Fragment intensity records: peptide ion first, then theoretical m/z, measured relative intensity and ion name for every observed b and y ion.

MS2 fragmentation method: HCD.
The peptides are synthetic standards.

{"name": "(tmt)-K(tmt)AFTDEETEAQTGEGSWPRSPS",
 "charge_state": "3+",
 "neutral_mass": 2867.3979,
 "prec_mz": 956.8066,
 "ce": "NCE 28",
 "mz": [203.103, 290.135, 294.218, 403.270, 446.236, 453.794, 511.308, 543.289, 575.829, 587.428, 640.350, 644.799, 680.318, 690.874, 729.368, 755.396, 790.914, 816.400, 854.943, 873.421, 905.467, 933.978, 998.499, 1002.464, 1021.608, 1027.010, 1059.485, 1070.526, 1160.533, 1163.566, 1279.693, 1288.592, 1290.143, 1333.659, 1359.629, 1509.784, 1580.821, 1589.719],
 "intensity": [11, 7, 4, 4, 7, 7, 71, 100, 17, 4, 40, 5, 4, 34, 23, 83, 94, 11, 92, 44, 50, 16, 35, 15, 5, 15, 48, 21, 44, 31, 5, 22, 6, 6, 21, 6, 5, 4],
 "ann": ["y2", "y3", "b1^2+", "b3^2+", "y4", "b4^2+", "b5^2+", "y5", "b6^2+", "b1", "b7^2+", "y12^2+", "y13^2+", "b8^2+", "y6", "b9^2+", "b10^2+", "y7", "b11^2+", "y8", "b12^2+", "b13^2+", "b14^2+", "y9", "b5", "b15^2+", "y10", "b16^2+", "y11", "b17^2+", "b7", "y12", "b19^2+", "b20^2+", "y13", "b9", "b10", "y15"]}

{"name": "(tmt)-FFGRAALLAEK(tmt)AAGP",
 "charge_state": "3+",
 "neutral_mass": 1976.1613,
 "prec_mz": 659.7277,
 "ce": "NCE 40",
 "mz": [116.071, 173.092, 369.218, 377.239, 404.737, 440.256, 496.798, 524.307, 553.340, 581.328, 588.858, 653.379, 672.424, 727.438, 800.972, 801.467, 832.008, 867.527, 872.504, 903.046, 931.556, 985.588, 992.588, 1105.672, 1176.709, 1240.746, 1305.752],
 "intensity": [77, 100, 50, 41, 9, 18, 36, 18, 27, 14, 27, 59, 41, 9, 14, 45, 18, 14, 41, 18, 9, 18, 9, 14, 9, 9, 27],
 "ann": ["y1", "y2", "b4^2+", "b1", "b5^2+", "b6^2+", "b7^2+", "b2", "b8^2+", "b3", "b9^2+", "b10^2+", "y5", "y13^2+", "y14^2+", "y6", "b11^2+", "b12^2+", "y7", "b13^2+", "b14^2+", "y8", "b7", "b8", "b9", "y11", "b10"]}

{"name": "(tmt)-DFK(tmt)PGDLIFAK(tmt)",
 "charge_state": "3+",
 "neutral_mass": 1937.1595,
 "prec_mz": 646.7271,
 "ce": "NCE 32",
 "mz": [345.197, 376.276, 425.265, 447.313, 473.792, 492.266, 502.302, 559.816, 594.381, 616.358, 672.900, 707.465, 723.958, 746.434, 781.953, 797.492, 820.549, 849.523, 935.576, 1089.651, 1118.625, 1231.709, 1344.793],
 "intensity": [7, 7, 14, 11, 1, 2, 2, 100, 27, 25, 30, 10, 3, 10, 4, 11, 34, 3, 1, 10, 2, 1, 1],
 "ann": ["b1", "y1", "b3^2+", "y2", "b4^2+", "b2", "b5^2+", "b6^2+", "y3", "b7^2+", "b8^2+", "y4", "y9^2+", "b9^2+", "b10^2+", "y10^2+", "y5", "b3", "y6", "y8", "b6", "b7", "b8"]}

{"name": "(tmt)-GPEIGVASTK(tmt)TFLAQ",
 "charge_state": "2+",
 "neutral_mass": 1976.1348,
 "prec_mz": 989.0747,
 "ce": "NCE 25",
 "mz": [147.076, 218.114, 287.192, 384.244, 513.287, 626.371, 683.393, 699.922, 750.445, 782.461, 823.980, 845.982, 853.498, 880.522, 916.040, 936.572, 940.530, 1041.578, 1124.651, 1195.688, 1294.757, 1351.778, 1464.862],
 "intensity": [2, 2, 12, 2, 19, 19, 6, 14, 11, 12, 34, 2, 9, 68, 100, 4, 4, 3, 6, 7, 3, 12, 4],
 "ann": ["y1", "y2", "b1", "b2", "b3", "b4", "b5", "b10^2+", "b11^2+", "b6", "b12^2+", "y14^2+", "b7", "b13^2+", "b14^2+", "y6", "b8", "b9", "y8", "y9", "y10", "y11", "y12"]}

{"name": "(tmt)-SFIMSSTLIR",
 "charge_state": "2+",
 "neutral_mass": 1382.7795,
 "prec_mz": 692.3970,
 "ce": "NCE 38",
 "mz": [175.119, 288.203, 317.202, 401.287, 464.271, 502.335, 577.355, 589.367, 676.399, 708.395, 795.427, 807.439, 882.459, 920.523, 983.507, 1067.592, 1096.591, 1209.675],
 "intensity": [100, 8, 46, 7, 31, 5, 45, 8, 18, 34, 14, 26, 11, 17, 27, 21, 13, 9],
 "ann": ["y1", "y2", "b1", "y3", "b2", "y4", "b3", "y5", "y6", "b4", "b5", "y7", "b6", "y8", "b7", "y9", "b8", "b9"]}

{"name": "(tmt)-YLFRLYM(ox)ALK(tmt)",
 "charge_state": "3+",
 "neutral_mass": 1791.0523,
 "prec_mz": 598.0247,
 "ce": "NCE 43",
 "mz": [245.184, 376.276, 393.234, 405.247, 461.789, 489.360, 506.318, 543.321, 560.397, 653.386, 700.420, 707.432, 809.487, 1085.635],
 "intensity": [1, 100, 39, 49, 6, 52, 66, 9, 66, 27, 2, 5, 5, 4],
 "ann": ["y2^2+", "y1", "b1", "b4^2+", "b5^2+", "y2", "b2", "b6^2+", "y3", "b3", "y9^2+", "y4", "b4", "b6"]}

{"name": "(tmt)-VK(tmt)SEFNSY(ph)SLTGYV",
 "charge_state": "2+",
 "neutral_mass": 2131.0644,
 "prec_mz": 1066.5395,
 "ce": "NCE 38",
 "mz": [118.086, 281.150, 329.239, 439.219, 625.861, 686.497, 747.376, 773.529, 790.892, 847.434, 897.958, 902.571, 926.468, 1049.640, 1163.682, 1250.714],
 "intensity": [2, 26, 22, 6, 70, 23, 40, 8, 100, 23, 5, 19, 15, 9, 17, 4],
 "ann": ["y1", "y2", "b1", "y4", "b7^2+", "b2", "b8^2+", "b3", "b9^2+", "b10^2+", "b11^2+", "b4", "b12^2+", "b5", "b6", "b7"]}

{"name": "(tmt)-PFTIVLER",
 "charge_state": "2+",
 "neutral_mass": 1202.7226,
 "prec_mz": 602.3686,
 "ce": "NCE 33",
 "mz": [175.119, 304.162, 327.223, 417.246, 474.291, 516.314, 575.339, 629.398, 688.423, 730.446, 787.492, 877.514, 900.576, 1029.618],
 "intensity": [100, 5, 1, 4, 9, 5, 18, 7, 32, 9, 37, 7, 16, 22],
 "ann": ["y1", "y2", "b1", "y3", "b2", "y4", "b3", "y5", "b4", "y6", "b5", "y7", "b6", "b7"]}

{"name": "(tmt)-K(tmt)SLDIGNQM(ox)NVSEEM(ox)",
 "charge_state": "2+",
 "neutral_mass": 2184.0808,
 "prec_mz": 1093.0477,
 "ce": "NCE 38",
 "mz": [166.053, 295.096, 511.170, 587.428, 593.863, 657.893, 674.460, 731.410, 787.544, 788.432, 837.966, 902.571, 1015.655, 1072.677, 1186.720, 1314.778],
 "intensity": [27, 14, 6, 30, 35, 75, 17, 14, 13, 34, 11, 100, 18, 14, 25, 15],
 "ann": ["y1", "y2", "y4", "b1", "b7^2+", "b8^2+", "b2", "b9^2+", "b3", "b10^2+", "b11^2+", "b4", "b5", "b6", "b7", "b8"]}

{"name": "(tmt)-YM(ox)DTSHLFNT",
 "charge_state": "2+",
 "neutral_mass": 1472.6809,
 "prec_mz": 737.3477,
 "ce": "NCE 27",
 "mz": [234.108, 381.177, 393.234, 467.717, 490.721, 494.261, 547.263, 620.797, 631.320, 655.296, 677.819, 718.352, 756.344, 819.400, 843.376, 980.435, 1093.519, 1240.587],
 "intensity": [5, 4, 1, 4, 100, 3, 83, 49, 4, 15, 52, 1, 4, 3, 18, 18, 9, 1],
 "ann": ["y2", "y3", "b1", "y8^2+", "b6^2+", "y4", "b7^2+", "b8^2+", "y5", "b3", "b9^2+", "y6", "b4", "y7", "b5", "b6", "b7", "b8"]}

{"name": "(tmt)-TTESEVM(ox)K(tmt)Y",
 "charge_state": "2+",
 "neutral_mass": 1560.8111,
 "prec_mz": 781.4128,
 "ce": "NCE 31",
 "mz": [331.218, 432.266, 539.339, 561.308, 648.340, 686.374, 690.876, 777.383, 785.443, 876.451, 914.485, 1001.518, 1023.487, 1130.560, 1231.608],
 "intensity": [58, 23, 52, 58, 33, 17, 34, 100, 20, 76, 9, 24, 11, 16, 23],
 "ann": ["b1", "b2", "y2", "b3", "b4", "y3", "b8^2+", "b5", "y4", "b6", "y5", "y6", "b7", "y7", "y8"]}

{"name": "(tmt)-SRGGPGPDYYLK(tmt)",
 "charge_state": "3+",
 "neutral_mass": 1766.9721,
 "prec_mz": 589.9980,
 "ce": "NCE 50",
 "mz": [237.155, 265.666, 294.177, 317.202, 342.703, 371.214, 376.276, 419.740, 473.303, 477.254, 489.360, 530.325, 558.785, 587.346, 652.423, 684.399, 726.396, 741.421, 815.486, 838.473, 930.513, 953.500, 1116.564],
 "intensity": [11, 4, 10, 14, 6, 12, 72, 8, 8, 100, 46, 5, 4, 6, 16, 5, 7, 11, 6, 4, 2, 45, 1],
 "ann": ["b2^2+", "b3^2+", "b4^2+", "b1", "b5^2+", "b6^2+", "y1", "b7^2+", "b2", "b8^2+", "y2", "b3", "b9^2+", "b4", "y3", "b5", "y11^2+", "b6", "y4", "b7", "y5", "b8", "b9"]}

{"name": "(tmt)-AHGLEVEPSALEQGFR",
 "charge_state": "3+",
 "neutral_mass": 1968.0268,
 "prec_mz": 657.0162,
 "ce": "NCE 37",
 "mz": [175.119, 219.637, 248.147, 301.207, 304.690, 322.187, 369.211, 379.209, 418.745, 438.266, 483.266, 495.288, 502.762, 507.267, 608.372, 636.310, 737.414, 749.394, 820.431, 836.483, 907.463, 965.525, 1004.516, 1133.559, 1232.627],
 "intensity": [6, 11, 30, 7, 28, 1, 100, 5, 13, 12, 5, 31, 4, 12, 13, 9, 23, 8, 8, 6, 13, 6, 34, 4, 1],
 "ann": ["y1", "b2^2+", "b3^2+", "b1", "b4^2+", "y2", "b5^2+", "y3", "b6^2+", "b2", "b7^2+", "b3", "y9^2+", "y4", "b4", "y5", "b5", "y6", "y7", "b6", "y8", "b7", "y9", "y10", "y11"]}

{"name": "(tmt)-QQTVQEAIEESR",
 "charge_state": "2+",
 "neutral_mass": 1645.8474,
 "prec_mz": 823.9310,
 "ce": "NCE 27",
 "mz": [175.119, 262.151, 358.229, 391.194, 486.287, 520.236, 587.335, 633.320, 686.403, 704.357, 814.462, 833.400, 943.505, 961.458, 1014.542, 1060.527, 1127.626, 1161.575, 1256.668, 1289.633, 1385.711],
 "intensity": [21, 100, 57, 44, 36, 11, 25, 8, 28, 35, 22, 7, 32, 18, 25, 22, 27, 21, 23, 23, 29],
 "ann": ["y1", "y2", "b1", "y3", "b2", "y4", "b3", "y5", "b4", "y6", "b5", "y7", "b6", "y8", "b7", "y9", "b8", "y10", "b9", "y11", "b10"]}